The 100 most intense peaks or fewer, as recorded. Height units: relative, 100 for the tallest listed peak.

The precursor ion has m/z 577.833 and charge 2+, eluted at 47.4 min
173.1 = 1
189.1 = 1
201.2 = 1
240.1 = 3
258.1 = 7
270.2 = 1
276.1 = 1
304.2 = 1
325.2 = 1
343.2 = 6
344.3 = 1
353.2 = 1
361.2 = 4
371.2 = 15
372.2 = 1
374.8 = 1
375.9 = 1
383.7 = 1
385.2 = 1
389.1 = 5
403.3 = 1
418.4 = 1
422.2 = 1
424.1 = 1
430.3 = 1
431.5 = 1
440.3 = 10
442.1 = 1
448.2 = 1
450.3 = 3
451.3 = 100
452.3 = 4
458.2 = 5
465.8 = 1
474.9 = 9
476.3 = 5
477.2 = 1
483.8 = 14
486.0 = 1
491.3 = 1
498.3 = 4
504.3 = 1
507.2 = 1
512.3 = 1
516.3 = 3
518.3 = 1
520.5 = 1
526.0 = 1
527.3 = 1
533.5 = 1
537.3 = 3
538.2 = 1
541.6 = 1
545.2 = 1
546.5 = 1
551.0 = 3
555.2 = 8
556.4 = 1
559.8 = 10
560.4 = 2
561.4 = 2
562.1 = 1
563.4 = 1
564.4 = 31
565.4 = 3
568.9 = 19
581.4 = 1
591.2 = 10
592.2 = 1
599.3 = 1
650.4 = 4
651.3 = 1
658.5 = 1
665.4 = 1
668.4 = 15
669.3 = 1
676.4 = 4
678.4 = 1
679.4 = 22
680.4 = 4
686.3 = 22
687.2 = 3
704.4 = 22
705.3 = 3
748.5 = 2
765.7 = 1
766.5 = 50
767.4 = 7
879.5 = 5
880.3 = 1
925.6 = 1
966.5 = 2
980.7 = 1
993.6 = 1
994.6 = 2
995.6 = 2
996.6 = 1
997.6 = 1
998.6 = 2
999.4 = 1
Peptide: TSSISDLK(+304.21)
Est. probability: 99%
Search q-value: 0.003
Protein: ALK tyrosine kinase receptor (ALK, Q9UM73)
Position in protein: 1102-1109
Taxon: Homo sapiens
Observed mass: 1153.651 Da
Annotation: 451.3 = y1 | 564.4 = y2 | 679.4 = y3 | 766.5 = y4 | 879.5 = y5 | 440.3 = y5(2+) | 966.5 = y6 | 483.8 = y6(2+) | 389.1 = b4 | 476.3 = b5 | 591.2 = b6 | 704.4 = b7 | 748.5 = y4-H2O | 474.9 = y6-H2O(2+) | 258.1 = b3-H2O | 371.2 = b4-H2O | 458.2 = b5-H2O | 686.3 = b7-H2O | 361.2 = a4 | 676.4 = a7 | 568.9 = precursor-H2O(2+) | 372.2 = b4-H2O M+1 | 452.3 = y1 M+1 | 477.2 = b5 M+1 | 565.4 = y2 M+1 | 592.2 = b6 M+1 | 680.4 = y3 M+1 | 687.2 = b7-H2O M+1 | 705.3 = b7 M+1 | 767.4 = y4 M+1 | 880.3 = y5 M+1

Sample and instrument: Species sampled: Homo sapiens. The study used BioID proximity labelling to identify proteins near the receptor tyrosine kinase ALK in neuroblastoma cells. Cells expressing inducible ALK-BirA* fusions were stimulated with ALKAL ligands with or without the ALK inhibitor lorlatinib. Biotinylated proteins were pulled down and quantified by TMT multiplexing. Digest: trypsin. Measured on Orbitrap Fusion Lumos (CID). Low-resolution MS/MS; allow 0.5 m/z on fragment masses.